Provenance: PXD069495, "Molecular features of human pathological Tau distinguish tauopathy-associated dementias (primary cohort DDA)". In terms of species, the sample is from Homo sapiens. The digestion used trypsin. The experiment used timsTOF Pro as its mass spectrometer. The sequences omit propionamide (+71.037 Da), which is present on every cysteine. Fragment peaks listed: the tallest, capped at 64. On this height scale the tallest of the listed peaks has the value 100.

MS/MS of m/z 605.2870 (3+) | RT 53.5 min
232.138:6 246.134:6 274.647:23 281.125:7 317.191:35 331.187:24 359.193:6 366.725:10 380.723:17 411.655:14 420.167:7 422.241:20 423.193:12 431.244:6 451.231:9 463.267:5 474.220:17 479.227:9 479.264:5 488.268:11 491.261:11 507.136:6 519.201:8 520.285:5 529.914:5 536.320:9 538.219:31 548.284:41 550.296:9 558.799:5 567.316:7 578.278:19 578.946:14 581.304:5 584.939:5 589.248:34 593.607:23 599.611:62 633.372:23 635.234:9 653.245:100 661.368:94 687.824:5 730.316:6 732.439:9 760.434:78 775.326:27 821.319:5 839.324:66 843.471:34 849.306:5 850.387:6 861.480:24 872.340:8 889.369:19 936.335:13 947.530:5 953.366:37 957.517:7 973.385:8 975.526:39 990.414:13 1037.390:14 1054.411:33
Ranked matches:
* PIEHGIITNWDDM(ox)EK (strong, 90%)
Mass error: +2.2 ppm; Share of listed intensity explained: 65%; Bonds covered: 6 of 14
Peak identities: y3 (423.193), y4 (538.219), y5 (653.245), y6 (839.324), y6^2 (420.167), y7 (953.366), y8 (1054.411), b7 (760.434), b7^2 (380.723), b8 (861.480), b8^2 (431.244), b9 (975.526), b9^2 (488.268), b10^2 (581.304), y3-CH4SO (359.193), y4-CH4SO (474.220), y5-CH4SO (589.248), y5-H2O (635.234), y6-CH4SO (775.326), y6-H2O (821.319), y6-NH3^2 (411.655), y7-CH4SO (889.369), y7-NH3 (936.335), y8-CH4SO (990.414), y8-NH3 (1037.390), y8-NH3^2 (519.201), y14-NH3^2 (850.387), b8-H2O (843.471), b8-H2O^2 (422.241), b9-H2O (957.517), b9-H2O^2 (479.264), b12-NH3^2 (687.824), a7 (732.439), a9 (947.530), parent-NH3^3 (599.611), internal-DDM(ox)E (507.136)